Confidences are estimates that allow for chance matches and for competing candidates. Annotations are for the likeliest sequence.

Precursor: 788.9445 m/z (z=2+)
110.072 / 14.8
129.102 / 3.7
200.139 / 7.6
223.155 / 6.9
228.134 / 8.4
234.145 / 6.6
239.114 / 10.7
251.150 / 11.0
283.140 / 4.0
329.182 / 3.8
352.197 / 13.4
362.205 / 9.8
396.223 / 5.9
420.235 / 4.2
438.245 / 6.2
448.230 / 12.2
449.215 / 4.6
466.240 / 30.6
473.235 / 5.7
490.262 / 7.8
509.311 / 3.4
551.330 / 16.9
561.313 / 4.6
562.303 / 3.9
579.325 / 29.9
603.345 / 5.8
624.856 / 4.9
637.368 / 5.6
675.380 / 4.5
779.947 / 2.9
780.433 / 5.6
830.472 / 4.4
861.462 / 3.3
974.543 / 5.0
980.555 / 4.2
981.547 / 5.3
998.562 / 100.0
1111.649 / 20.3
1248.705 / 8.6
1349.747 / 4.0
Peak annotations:
234.15  y2
362.21  y4
490.26  y5
603.35  y6
830.47  y8
998.56  y10
1111.65  y11
1248.71  y12
624.86  y12^2
1349.75  y13
675.38  y13^2
228.13  b2
329.18  b3
466.24  b4
579.33  b5
861.46  b8
974.54  b9
129.10  y1-H2O
473.24  y5-NH3
980.56  y10-H2O
448.23  b4-H2O
449.22  b4-NH3
561.31  b5-H2O
562.30  b5-NH3
200.14  a2
438.25  a4
551.33  a5
780.43  p-NH3^2
223.16  internal-HL-CO
239.11  internal-TH
251.15  internal-HL
283.14  internal-PAN
352.20  internal-LTH
396.22  internal-LPAN
509.31  internal-PANLL
637.37  internal-PANLLQ
110.07  Imm-H
Rank 1: NLTHLPANLLQGASK
Reliability: very strong
Chemical formula: C69H117N21O21
Calculated monoisotopic mass: 1575.8733 Da
Precursor error: +0.7 ppm
Bonds covered: 10 of 14

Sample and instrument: Origin (species): Homo sapiens. Peptide fragmentation: HCD.